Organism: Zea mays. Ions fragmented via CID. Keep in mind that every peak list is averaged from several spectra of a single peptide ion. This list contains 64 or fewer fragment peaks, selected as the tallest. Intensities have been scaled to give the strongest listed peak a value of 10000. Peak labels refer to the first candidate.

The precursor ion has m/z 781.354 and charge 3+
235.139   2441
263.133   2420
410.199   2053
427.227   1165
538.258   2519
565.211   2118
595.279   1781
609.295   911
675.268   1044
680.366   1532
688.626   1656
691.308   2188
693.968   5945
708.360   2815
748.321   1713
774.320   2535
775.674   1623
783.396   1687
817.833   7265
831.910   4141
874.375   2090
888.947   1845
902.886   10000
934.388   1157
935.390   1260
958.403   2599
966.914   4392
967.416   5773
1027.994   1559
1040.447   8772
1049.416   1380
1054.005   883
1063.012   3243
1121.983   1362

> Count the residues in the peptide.
The peptide has 21 residues.

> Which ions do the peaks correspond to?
{"y6": 691.31, "y9": 934.39, "y10": 1049.42, "y12^2": 675.27, "y14^2": 774.32, "y15^2": 817.83, "y16^2": 874.38, "y17^2": 902.89, "y18^2": 966.91, "y19^2": 1040.45, "y19^3": 693.97, "y20^2": 1121.98, "y20^3": 748.32, "b2": 263.13, "b3": 410.20, "b4": 538.26, "b5": 595.28, "b6": 708.36, "y18-NH3^2": 958.40, "a2": 235.14, "a6": 680.37, "precursor-NH3^3": 775.67, "y9 M+1": 935.39, "y18^2 M+1": 967.42}

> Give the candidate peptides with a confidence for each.
VYFQGISPTHYN(deam)GADWGEGSR, probability 99%